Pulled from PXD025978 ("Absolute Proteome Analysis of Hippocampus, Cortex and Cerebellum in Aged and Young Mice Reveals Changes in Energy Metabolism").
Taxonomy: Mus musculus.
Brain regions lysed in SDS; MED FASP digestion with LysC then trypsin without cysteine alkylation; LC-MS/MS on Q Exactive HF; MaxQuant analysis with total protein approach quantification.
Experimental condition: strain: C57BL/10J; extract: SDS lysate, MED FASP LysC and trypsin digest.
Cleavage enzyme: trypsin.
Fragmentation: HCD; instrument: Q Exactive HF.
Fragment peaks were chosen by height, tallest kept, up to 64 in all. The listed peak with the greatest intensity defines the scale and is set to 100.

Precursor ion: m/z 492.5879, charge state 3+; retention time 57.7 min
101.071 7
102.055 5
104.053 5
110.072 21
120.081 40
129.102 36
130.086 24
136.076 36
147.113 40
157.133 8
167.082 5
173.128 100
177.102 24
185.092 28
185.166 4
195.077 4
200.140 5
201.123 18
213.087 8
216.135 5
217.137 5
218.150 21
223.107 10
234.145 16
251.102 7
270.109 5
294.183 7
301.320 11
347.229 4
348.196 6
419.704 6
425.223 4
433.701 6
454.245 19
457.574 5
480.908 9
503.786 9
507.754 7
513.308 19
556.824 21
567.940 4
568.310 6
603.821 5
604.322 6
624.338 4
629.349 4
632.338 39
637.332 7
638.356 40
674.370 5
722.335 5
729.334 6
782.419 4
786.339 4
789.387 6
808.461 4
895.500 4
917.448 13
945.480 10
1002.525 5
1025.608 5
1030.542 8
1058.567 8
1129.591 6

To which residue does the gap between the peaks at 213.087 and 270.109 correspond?
Peak-to-peak difference 57.022; matches glycine (G), residue mass 57.021.

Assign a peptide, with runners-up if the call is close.
DPGAEDRFIQISK
Conf.: near certain, 99%

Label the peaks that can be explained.
y1 147.113
y2 234.145
y3 347.229
y8^2 503.786
y9^2 568.310
y10^2 603.821
y11^2 632.338
y12^3 454.245
b2 213.087
b3 270.109
y1-H2O 129.102
y1-NH3 130.086
y2-H2O 216.135
b2-H2O 195.077
a2 185.092
imm(Q) 101.071
imm(E) 102.055
imm(F) 120.081
y10^2 M+1 604.322